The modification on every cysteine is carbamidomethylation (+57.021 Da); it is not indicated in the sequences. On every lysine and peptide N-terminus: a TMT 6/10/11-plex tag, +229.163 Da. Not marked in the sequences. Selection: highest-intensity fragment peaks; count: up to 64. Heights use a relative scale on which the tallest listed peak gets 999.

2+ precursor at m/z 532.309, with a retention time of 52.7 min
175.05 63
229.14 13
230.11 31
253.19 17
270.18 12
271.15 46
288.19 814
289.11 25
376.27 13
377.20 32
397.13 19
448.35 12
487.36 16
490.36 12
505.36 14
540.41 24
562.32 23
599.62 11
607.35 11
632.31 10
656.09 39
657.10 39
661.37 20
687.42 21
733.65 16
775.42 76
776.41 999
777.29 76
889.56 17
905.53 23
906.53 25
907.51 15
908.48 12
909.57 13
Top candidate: FANVDIR
P(correct): 0.98
PTMs: only the fixed ones; Calculated mass: 1062.6025 Da; Intensity explained: 80%; Bonds covered: 5 of 6; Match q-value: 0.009; Observed mass: 1062.603 Da
Identified fragments:
175.05: y1
271.15: y2-NH3
288.19: y2
377.20: b1
562.32: b3
661.37: b4
687.42: y6
776.41: b5
777.29: b5 iso1

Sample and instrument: Sampled organism(s): Pelagomonas calceolata. The sample: strain: CCMP1756; material: cells; medium: Aquil synthetic seawater; mixed conditions: iron replete, deplete and resupply at high and low light, day and night, plus pooled reference; fraction: 10. Enzymatic digestion was performed using trypsin. Instrument: LTQ Orbitrap Velos; fragmentation: CID. Low-resolution MS/MS; allow 0.5 m/z on fragment masses.